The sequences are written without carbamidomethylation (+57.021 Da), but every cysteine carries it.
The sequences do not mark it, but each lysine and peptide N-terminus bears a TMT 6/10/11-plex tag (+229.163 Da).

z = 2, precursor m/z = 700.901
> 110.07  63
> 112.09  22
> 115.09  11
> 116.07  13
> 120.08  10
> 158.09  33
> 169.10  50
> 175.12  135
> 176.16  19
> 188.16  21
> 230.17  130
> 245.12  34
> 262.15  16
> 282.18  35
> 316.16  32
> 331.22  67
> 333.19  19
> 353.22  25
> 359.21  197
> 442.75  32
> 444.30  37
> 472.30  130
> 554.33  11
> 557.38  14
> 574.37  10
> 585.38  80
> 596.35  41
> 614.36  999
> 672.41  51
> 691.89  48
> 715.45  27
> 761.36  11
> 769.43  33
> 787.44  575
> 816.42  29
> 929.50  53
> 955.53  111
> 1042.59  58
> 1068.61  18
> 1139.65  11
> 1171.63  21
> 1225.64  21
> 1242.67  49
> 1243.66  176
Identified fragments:
* 175.12 = y1+ +R
* 262.15 = y2+ +S
* 333.19 = y3+ +A
* 614.36 = y6+ +PAI
* 816.42 = y8+ +SD
* 929.50 = y9+ +L
* 1042.59 = y10+ +I
* 359.21 = b1+ +E
* 472.30 = b2+ +I
* 585.38 = b3+ +L
* 672.41 = b4+ +S
* 787.44 = b5+ +D
* 955.53 = b7+ +PA
* 1068.61 = b8+ +I
* 1139.65 = b9+ +A
* 158.09 = y1-NH3+
* 245.12 = y2-NH3+
* 316.16 = y3-NH3+
* 596.35 = y6-H2O+
* 769.43 = b5-H2O+
* 331.22 = a1+
* 444.30 = a2+
* 557.38 = a3+
* 691.89 = p-H2O++
* 169.10 = internal PA
* 282.18 = internal PAI
* 353.22 = internal PAIA
* 112.09 = imm(R-NH3)
* 230.17 = tag ion
Leading candidate: EILSDPAIASR
Probability correct: 0.99
Intensity explained: 86%
Taxon: Nematostella vectensis
Neutral mass: 1399.787 Da
Order not fixed by the main ion series: P6-A7

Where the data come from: Sample organism: Nematostella vectensis. Recorded for this sample: material: decellularized mesoglea (extracellular matrix). The peptides result from digestion with trypsin. Mass spectrometer used: Q Exactive.